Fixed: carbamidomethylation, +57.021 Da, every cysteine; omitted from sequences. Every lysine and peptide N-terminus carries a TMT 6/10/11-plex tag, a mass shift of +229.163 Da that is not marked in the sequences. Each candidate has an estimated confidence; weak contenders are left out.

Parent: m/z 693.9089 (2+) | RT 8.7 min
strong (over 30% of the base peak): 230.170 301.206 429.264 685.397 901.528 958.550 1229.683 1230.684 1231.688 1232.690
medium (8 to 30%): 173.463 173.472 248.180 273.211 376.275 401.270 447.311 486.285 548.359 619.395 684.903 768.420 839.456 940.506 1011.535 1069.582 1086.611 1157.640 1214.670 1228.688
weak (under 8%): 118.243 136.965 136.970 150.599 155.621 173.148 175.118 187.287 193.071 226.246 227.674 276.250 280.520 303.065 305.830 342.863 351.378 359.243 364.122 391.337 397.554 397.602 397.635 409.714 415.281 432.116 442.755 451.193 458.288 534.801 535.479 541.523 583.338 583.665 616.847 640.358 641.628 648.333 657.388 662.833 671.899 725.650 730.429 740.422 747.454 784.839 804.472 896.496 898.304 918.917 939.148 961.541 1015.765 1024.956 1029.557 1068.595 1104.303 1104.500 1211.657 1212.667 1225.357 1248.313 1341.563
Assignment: AQGPGQATAK (firm)
PTMs: only the fixed ones | Error: -0.0 ppm | Cleavages seen: 9 of 9 | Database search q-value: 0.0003
Labelled peaks: 230.170 [tag ion], 958.550 [y8], 685.397 [precursor-17(2+)], 429.264 [b2], 301.206 [b1], 901.528 [y7], 486.285 [b3], 619.395 [y4], 548.359 [y3], 768.420 [b6], 376.275 [y1], 684.903 [precursor-18(2+)], 1069.582 [y9-17], 447.311 [y2], 839.456 [b7], 273.211 [a1], 1011.535 [b9], 940.506 [b8], 1086.611 [y9], 401.270 [a2], 640.358 [b5], 804.472 [y6], 747.454 [y5], 458.288 [a3], 534.801 [y9-18(2+)], 740.422 [a6], 1068.595 [y9-18], 442.755 [y7-17(2+)], 583.338 [b4], 730.429 [y5-17]

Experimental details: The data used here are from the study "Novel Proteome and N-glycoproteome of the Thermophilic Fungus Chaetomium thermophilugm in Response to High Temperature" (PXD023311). Source organism: Thermochaetoides thermophila. The sample: strain: CGMCC 3.17990; material: mycelium; medium: CCM medium; time: 3 days growth; temperature: 30, 50 and 55 °C mixed in one TMT set; fraction: 8. Cleaved with trypsin. Which instrument and fragmentation? Q Exactive Plus and HCD.